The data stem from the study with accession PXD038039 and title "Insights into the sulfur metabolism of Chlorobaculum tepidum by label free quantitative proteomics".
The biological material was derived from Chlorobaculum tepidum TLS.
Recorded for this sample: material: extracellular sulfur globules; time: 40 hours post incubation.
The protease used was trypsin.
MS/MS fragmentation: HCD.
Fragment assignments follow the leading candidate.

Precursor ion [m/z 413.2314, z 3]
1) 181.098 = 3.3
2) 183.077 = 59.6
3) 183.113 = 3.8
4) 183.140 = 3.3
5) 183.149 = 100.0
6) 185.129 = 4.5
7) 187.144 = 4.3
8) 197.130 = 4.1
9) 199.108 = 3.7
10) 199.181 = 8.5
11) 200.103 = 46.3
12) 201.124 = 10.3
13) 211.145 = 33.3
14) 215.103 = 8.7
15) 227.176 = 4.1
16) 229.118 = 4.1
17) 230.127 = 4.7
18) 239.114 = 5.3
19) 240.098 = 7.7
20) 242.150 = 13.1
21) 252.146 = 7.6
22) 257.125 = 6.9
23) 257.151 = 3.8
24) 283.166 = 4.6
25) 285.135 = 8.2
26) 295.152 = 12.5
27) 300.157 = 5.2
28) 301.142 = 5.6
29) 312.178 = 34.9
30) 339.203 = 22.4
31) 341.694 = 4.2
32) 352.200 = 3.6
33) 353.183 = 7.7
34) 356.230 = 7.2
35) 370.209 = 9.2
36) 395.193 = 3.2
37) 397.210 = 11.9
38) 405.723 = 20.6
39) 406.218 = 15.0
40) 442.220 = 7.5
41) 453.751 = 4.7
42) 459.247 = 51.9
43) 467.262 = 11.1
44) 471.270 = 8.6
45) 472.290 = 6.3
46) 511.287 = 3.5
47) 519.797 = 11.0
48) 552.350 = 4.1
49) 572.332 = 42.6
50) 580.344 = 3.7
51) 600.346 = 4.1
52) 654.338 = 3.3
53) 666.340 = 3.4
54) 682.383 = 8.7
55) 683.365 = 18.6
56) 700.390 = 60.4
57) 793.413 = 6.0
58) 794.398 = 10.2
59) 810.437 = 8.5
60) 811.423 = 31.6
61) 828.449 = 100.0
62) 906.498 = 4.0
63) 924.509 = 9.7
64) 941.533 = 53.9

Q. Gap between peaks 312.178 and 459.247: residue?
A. gap=147.069; residue=phenylalanine (F); residue mass=147.068

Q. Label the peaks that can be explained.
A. y2 at 312.18, y3 at 459.25, y3++ at 230.13, y4 at 572.33, y5 at 700.39, y6 at 828.45, y7 at 941.53, y7++ at 471.27, y8++ at 519.80, b2 at 200.10, y2-NH3 at 295.15, y3-NH3 at 442.22, y5-NH3 at 683.37, y6-NH3 at 811.42, y6-NH3++ at 406.22, y7-NH3 at 924.51, y8-NH3++ at 511.29, b2-NH3 at 183.08, PL-CO internal at 183.15, PL internal at 211.15, LQ internal at 242.15, QQ internal at 257.13, FH internal at 285.14, QPL internal at 339.20, LQQ internal at 370.21, QPLQ internal at 467.26, PLQQL internal at 580.34

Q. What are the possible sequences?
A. AQPLQQLFHR, 99%

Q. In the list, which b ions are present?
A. b2.

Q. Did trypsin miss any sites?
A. No missed cleavages.

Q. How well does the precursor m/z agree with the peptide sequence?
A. Calculated m/z 413.2315 implies an error of -0.3 ppm.

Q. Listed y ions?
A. y2, y3, y4, y5, y6, y7 and y8.